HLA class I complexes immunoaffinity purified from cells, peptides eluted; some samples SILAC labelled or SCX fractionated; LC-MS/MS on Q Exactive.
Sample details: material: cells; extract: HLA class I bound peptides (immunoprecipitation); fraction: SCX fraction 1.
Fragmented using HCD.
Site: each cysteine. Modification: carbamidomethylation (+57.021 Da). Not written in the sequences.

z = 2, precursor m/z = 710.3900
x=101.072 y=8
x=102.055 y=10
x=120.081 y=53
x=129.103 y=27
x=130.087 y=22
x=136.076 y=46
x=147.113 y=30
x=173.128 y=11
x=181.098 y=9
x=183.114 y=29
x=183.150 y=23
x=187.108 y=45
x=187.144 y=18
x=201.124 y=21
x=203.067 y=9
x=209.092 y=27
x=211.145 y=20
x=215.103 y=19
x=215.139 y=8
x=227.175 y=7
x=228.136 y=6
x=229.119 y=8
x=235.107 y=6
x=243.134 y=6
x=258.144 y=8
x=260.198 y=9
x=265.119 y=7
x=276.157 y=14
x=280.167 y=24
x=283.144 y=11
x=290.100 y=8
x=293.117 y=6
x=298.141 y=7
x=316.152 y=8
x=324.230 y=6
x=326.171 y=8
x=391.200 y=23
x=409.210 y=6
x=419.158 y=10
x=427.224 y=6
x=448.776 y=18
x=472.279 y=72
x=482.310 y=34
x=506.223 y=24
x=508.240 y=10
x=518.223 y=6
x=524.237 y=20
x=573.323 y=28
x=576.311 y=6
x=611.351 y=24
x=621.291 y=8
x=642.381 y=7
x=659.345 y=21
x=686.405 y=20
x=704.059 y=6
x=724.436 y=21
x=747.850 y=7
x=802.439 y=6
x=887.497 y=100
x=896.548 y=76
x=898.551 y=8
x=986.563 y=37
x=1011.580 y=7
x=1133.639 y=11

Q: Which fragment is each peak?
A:
147.113 → y1 +K
276.157 → y2 +E
472.279 → y4 +PV
573.323 → y5 +T
686.405 → y6 +L
896.548 → y8 +PL
448.776 → y8²⁺
1011.580 → y9 +D
209.092 → b2 +[Gln->pyro-Glu]-QP
409.210 → b4 +VT
524.237 → b5 +D
621.291 → b6 +P
129.103 → y1-H2O
130.087 → y1-NH3
258.144 → y2-H2O
391.200 → b4-H2O
506.223 → b5-H2O
181.098 → a2
280.167 → a3
298.141 → int. VTD-H2O
316.152 → int. VTD
324.230 → int. PLL
326.171 → int. DPL
427.224 → int. TDPL
101.072 → imm. Q
102.055 → imm. E

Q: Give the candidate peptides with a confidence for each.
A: [Gln->pyro-Glu]-QPVTDPLLTPVEK
Confidence: secure, 99%

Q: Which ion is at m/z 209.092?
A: Assignment for m/z 209.092: b2, i.e. the first 2 residues (QP), charge 1+.

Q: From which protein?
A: U3 small nucleolar RNA-associated protein 14 homolog A (UTP14A, Q9BVJ6), residues 197 to 209.

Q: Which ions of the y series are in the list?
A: y1, y2, y4, y5, y6, y8 and y9.

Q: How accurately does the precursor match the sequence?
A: Calc. m/z 710.3901, error -0.2 ppm.